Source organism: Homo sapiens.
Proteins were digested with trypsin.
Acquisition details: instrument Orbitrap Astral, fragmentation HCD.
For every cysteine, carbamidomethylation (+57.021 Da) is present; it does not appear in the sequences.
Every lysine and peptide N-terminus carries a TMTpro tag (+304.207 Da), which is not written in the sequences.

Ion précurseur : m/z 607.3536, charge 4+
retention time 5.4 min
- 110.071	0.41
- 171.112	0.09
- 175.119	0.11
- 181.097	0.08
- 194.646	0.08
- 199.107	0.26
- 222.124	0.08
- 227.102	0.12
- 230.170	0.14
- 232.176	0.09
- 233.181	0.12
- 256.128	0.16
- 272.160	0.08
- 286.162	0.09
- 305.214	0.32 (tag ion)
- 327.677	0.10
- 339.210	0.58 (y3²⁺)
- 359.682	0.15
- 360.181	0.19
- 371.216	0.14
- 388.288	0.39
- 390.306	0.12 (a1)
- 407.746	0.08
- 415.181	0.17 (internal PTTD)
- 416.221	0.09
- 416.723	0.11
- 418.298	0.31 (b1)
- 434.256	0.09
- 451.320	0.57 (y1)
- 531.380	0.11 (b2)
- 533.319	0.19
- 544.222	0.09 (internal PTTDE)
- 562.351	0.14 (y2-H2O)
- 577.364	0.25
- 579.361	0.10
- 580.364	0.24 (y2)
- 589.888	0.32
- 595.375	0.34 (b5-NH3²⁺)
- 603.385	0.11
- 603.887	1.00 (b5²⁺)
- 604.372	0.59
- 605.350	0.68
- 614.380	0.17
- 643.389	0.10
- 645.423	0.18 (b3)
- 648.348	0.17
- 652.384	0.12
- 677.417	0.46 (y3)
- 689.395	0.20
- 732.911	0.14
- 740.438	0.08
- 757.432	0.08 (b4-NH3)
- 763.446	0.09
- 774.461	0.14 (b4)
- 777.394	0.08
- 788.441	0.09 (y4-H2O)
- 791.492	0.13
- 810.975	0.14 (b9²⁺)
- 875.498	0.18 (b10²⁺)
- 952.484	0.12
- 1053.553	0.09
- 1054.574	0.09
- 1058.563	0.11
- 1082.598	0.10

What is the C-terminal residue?
Residue: lysine (K).

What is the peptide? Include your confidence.
ILNEKPTTDEPEK
Estimated confidence: very strong

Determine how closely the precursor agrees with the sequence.
The computed m/z is 607.3544; the error is therefore -1.4 ppm.

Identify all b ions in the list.
b1, b2, b3, b4, b5, b9 and b10.